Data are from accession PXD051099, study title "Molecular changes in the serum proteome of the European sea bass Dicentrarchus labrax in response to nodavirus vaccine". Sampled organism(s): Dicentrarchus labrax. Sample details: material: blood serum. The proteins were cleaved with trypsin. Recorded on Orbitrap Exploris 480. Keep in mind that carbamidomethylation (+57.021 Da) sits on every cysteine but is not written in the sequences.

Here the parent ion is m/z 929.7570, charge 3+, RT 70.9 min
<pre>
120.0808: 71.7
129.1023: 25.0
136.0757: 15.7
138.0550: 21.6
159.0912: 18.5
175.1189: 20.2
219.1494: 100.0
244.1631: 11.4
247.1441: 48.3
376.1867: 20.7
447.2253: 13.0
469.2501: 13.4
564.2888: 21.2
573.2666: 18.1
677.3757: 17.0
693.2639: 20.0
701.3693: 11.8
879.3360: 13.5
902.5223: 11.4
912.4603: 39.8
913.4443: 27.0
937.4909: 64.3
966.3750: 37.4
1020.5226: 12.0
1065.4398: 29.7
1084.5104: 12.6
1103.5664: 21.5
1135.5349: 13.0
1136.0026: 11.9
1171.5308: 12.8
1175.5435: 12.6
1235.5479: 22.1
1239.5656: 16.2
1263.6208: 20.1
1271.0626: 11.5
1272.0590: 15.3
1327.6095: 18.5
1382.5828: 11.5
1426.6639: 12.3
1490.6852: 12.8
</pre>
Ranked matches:
1. FVEAANNYMEKYGADM[+15.9949]PYIQNFR (prob. 0.90)
Modified residues: oxidation on M16; Formula: C125H179N31O38S2; Theoretical neutral mass: 2786.2469 Da; Precursor mass error: +0.8 ppm; Matched intensity: 50%; Bond coverage: 9 of 22; Observed mass: 2786.249 Da
Peaks accounted for:
120.0808  Imm-F
136.0757  Imm-Y
175.1189  y1
219.1494  a2
247.1441  b2
376.1867  b3
447.2253  b4
469.2501  y7++
564.2888  y4
677.3757  y5
937.4909  y7
1020.5226  y8-CH4SO
1271.0626  y21++
1327.6095  y11
1490.6852  y12